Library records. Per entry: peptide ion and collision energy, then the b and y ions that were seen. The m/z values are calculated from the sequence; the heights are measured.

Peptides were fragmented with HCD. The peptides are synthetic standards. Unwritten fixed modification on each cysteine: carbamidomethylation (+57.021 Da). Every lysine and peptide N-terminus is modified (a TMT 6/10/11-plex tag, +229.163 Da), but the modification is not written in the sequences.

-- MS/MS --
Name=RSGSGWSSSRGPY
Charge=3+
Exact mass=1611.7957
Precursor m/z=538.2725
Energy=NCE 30
m/z, intensité [%], attribution
182.08, 15, y1+
193.64, 18, b1++
237.16, 20, b2++
265.67, 10, b3++
279.13, 98, y2+
309.18, 30, b4++
333.66, 8, y6++
336.16, 63, y3+
337.69, 63, b5++
377.18, 20, y7++
430.73, 63, b6++
470.22, 8, y8++
474.25, 62, b7++
492.26, 10, y4+
517.76, 37, b8++
561.28, 37, b9++
579.29, 40, y5+
639.33, 27, b10++
666.32, 67, y6+
674.38, 10, b5+
753.35, 100, y7+
860.46, 7, b6+
939.43, 13, y8+
996.45, 8, y9+

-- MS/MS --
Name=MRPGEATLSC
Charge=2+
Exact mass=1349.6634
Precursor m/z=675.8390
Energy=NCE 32
m/z, intensité [%], attribution
179.05, 74, y1+
266.08, 90, y2+
361.21, 5, b1+
379.16, 8, y3+
400.72, 23, b5++
436.24, 9, b6++
480.21, 1, y4+
486.76, 47, b7++
517.31, 16, b2+
543.30, 75, b8++
586.82, 100, b9++
800.43, 10, b5+
834.37, 11, y8+
871.47, 7, b6+
972.51, 24, b7+
990.47, 5, y9+
1085.60, 25, b8+
1172.63, 16, b9+

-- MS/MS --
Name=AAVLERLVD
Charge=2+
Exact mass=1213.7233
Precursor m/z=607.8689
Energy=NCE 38
m/z, intensité [%], attribution
134.04, 1, y1+
233.11, 11, y2+
301.21, 26, b1+
346.20, 2, y3+
372.24, 25, b2+
435.27, 100, b6++
471.31, 47, b3+
491.82, 43, b7++
502.30, 23, y4+
541.35, 65, b8++
584.40, 46, b4+
631.34, 4, y5+
713.44, 24, b5+
744.43, 9, y6+
843.49, 8, y7+
914.53, 18, y8+
982.62, 2, b7+

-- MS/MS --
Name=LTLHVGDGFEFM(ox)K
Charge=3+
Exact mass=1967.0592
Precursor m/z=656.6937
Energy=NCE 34
m/z, intensité [%], attribution
262.16, 3, y2++
335.69, 7, y3++
343.25, 5, b1+
347.73, 100, b4++
376.28, 31, y1+
397.26, 20, b5++
425.77, 13, b6++
444.30, 14, b2+
483.28, 48, b7++
511.80, 49, b8++
523.31, 20, y2+
557.39, 77, b3+
585.33, 23, b9++
588.28, 1, y8++
637.82, 2, y9++
649.85, 43, b10++
670.38, 30, y3+
694.44, 37, b4+
706.35, 2, y10++
723.38, 7, b11++
793.51, 7, b5+
799.42, 15, y4+
850.53, 2, b6+
946.49, 4, y5+
965.56, 4, b7+
1003.51, 7, y6+
1022.58, 3, b8+
1118.54, 2, y7+
1169.65, 1, b9+
1175.56, 8, y8+
1274.63, 1, y9+
1298.69, 2, b10+

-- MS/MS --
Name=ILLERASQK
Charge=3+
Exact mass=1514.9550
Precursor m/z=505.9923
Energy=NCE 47
m/z, intensité [%], attribution
343.25, 77, b1+
376.28, 55, y1+
409.76, 9, y5++
427.79, 9, b5++
456.34, 100, b2+
474.28, 3, y6++
504.33, 17, y2+
530.82, 5, y7++
569.42, 51, b3+
570.85, 5, b8++
587.36, 9, y8++
591.37, 34, y3+
662.40, 29, y4+
698.46, 24, b4+
1173.72, 3, y8+

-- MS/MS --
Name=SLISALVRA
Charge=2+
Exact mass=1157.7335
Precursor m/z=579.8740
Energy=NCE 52
m/z, intensité [%], attribution
246.16, 15, y2+
317.20, 77, b1+
345.22, 7, y3+
430.29, 93, b2+
458.31, 8, y4+
529.35, 4, y5+
543.37, 57, b3+
616.38, 7, y6+
630.40, 100, b4+
701.44, 40, b5+
729.46, 3, y7+
814.52, 5, b6+
842.55, 3, y8+

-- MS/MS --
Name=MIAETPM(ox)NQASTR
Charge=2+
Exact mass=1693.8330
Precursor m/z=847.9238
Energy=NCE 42
m/z, intensité [%], attribution
175.12, 34, y1+
276.17, 9, y2+
361.21, 100, b1+
363.20, 5, y3+
434.24, 11, y4+
474.29, 48, b2+
545.33, 47, b3+
562.29, 7, y5+
674.37, 56, b4+
676.34, 12, y6+
775.42, 46, b5+